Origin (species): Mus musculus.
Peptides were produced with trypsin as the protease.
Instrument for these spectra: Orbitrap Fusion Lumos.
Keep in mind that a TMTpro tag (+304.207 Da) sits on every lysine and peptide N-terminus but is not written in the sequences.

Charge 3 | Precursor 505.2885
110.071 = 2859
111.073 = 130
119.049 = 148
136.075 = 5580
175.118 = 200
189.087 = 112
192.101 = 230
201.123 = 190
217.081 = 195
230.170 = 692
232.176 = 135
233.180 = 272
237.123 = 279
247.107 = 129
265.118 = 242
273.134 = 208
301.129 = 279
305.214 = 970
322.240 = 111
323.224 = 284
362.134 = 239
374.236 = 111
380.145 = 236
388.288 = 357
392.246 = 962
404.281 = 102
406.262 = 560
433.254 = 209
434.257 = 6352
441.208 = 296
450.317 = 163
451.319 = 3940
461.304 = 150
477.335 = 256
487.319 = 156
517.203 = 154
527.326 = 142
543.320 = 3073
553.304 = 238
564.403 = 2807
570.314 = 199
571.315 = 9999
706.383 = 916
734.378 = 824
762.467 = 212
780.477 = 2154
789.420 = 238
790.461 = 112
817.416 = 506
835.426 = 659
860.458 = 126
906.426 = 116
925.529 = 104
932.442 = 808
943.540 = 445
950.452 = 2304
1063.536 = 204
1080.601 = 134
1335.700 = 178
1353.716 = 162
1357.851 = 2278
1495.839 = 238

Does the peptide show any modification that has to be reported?
No.

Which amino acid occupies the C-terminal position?
The residue is lysine (K).

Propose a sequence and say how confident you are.
EHYTDLK - 0.99

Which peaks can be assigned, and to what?
m/z 110.071: H immonium
m/z 111.073: H immonium isotope
m/z 136.075: Y immonium
m/z 189.087: int. TD-CO
m/z 217.081: int. TD
m/z 237.123: int. YT-CO
m/z 247.107: int. YT-H2O
m/z 265.118: int. YT
m/z 273.134: int. HY-CO
m/z 301.129: int. HY
m/z 305.214: cleaved tag
m/z 362.134: int. YTD-H2O
m/z 380.145: int. YTD
m/z 406.262: a1
m/z 434.257: b1
m/z 451.319: y1
m/z 517.203: int. HYTD
m/z 543.320: a2
m/z 553.304: b2-H2O
m/z 564.403: y2
m/z 571.315: b2
m/z 706.383: a3
m/z 734.378: b3
m/z 762.467: y4-H2O
m/z 780.477: y4
m/z 817.416: b4-H2O
m/z 835.426: b4
m/z 925.529: y5-H2O
m/z 932.442: b5-H2O
m/z 943.540: y5
m/z 950.452: b5
m/z 1063.536: b6
m/z 1080.601: y6

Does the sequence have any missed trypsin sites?
There are none.